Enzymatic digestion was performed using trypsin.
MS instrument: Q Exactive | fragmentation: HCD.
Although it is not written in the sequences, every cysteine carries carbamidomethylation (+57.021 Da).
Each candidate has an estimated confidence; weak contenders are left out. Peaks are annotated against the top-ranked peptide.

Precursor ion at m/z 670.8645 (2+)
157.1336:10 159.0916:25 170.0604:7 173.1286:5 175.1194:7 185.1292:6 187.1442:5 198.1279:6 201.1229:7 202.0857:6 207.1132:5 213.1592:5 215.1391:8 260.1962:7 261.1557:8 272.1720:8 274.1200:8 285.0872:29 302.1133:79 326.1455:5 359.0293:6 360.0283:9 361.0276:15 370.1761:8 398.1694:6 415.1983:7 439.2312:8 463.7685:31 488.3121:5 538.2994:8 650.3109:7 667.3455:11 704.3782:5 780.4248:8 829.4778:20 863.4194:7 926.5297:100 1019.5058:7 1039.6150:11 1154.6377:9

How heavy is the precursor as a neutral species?
Computed: 1339.714 Da. Method: (m/z − 1.00728) × 2.

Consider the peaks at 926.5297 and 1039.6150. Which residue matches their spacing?
Gap: 113.0853 | Match: leucine or isoleucine (L/I) | Residue mass: 113.0841

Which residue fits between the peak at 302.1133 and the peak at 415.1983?
The match is leucine or isoleucine (L/I): gap 113.0850, residue mass 113.0841.

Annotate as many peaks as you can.
260.1962 = y_2 +LK | 488.3121 = y_4 +VE | 829.4778 = y_8 | 926.5297 = y_9 +P | 463.7685 = y_9 2+ | 1039.6150 = y_10 +L | 1154.6377 = y_11 +D | 302.1133 = b_2 +WD | 415.1983 = b_3 +L | 274.1200 = a_2 | 213.1592 = int(LV) | 326.1455 = int(PGGN) | 439.2312 = int(PGGNL) | 538.2994 = int(PGGNLV) | 159.0916 = W immonium

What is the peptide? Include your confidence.
WDLPGGNLVELK, 99%